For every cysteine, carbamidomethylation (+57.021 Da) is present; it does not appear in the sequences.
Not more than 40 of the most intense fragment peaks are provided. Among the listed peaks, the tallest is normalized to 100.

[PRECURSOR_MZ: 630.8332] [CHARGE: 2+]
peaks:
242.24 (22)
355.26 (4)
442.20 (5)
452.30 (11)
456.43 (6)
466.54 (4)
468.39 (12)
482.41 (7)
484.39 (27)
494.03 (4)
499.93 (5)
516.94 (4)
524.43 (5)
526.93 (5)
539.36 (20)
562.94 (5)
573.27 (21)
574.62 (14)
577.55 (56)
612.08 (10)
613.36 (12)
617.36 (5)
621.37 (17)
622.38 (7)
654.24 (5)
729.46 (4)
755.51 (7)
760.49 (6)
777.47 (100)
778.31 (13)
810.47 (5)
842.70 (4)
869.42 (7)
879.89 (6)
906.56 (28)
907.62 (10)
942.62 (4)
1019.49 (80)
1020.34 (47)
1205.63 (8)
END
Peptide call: IQLEPEVYNR - 99%
Modifications: none; Formula: C56H89N15O18; Calculated monoisotopic mass: 1259.6510 Da; Error: +0.7 ppm; Cleavages seen: 5 of 9; Organism: Serendipita vermifera; Precursor neutral mass: 1259.652 Da; Residues the ladder does not order: P5-V7, Y8-R10
Identified fragments: y3+ = 452.30; y6+ = 777.47; y7+ = 906.56; y8+ = 1019.49; y9++ = 574.62; b2+ = 242.24; b3+ = 355.26; b4+ = 484.39; y6-NH3+ = 760.49; a4+ = 456.43; y6+ iso1 = 778.31; y7+ iso1 = 907.62; y8+ iso1 = 1020.34

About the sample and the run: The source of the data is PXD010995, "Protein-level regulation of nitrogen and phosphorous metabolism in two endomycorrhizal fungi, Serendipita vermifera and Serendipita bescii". The biological material was derived from Serendipita vermifera MAFF 305830. The study characterises how two endomycorrhizal Serendipitaceae fungi, Serendipita vermifera and Serendipita bescii, respond at the protein level to nitrogen or phosphorus starvation in vitro. Each fungus was grown in control, nitrogen-starved and phosphorus-starved conditions in biological triplicate, and the culture supernatant proteome was profiled, mostly with duplicate injections. Protein cleavage by trypsin. Fragments were measured at unit resolution, so match them within 0.5 m/z.